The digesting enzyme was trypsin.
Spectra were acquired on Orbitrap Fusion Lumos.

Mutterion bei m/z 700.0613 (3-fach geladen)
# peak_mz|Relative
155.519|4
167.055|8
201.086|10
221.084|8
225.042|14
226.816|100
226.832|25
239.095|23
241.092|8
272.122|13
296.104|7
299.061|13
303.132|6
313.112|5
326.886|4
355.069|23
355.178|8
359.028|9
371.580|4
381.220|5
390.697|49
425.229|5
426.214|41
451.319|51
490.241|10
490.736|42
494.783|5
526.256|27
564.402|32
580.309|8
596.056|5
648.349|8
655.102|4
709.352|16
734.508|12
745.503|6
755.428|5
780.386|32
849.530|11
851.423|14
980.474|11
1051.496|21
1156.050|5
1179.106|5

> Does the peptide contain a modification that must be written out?
Yes, a TMTpro tag on the N-terminus, deamidation on Q4 and a TMTpro tag on K15.

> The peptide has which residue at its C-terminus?
Lysine (K)

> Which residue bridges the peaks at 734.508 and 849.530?
The gap equals 115.022 and corresponds to aspartate (D), which has a residue mass of 115.027.

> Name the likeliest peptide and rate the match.
(tmtpro)-SGMQ(deam)AAEAVVDGLIK(tmtpro) (confidence 0.99)

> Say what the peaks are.
451.319	y1
564.402	y2
734.508	y4
849.530	y5
580.309	b3
709.352	b4
780.386	b5
851.423	b6
980.474	b7
1051.496	b8
272.122	internal Q(deam)AA

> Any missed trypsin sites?
No, none.

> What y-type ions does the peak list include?
y1, y2, y4 and y5.

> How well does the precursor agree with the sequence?
Theoretical m/z = 700.0618, thus error = -0.8 ppm.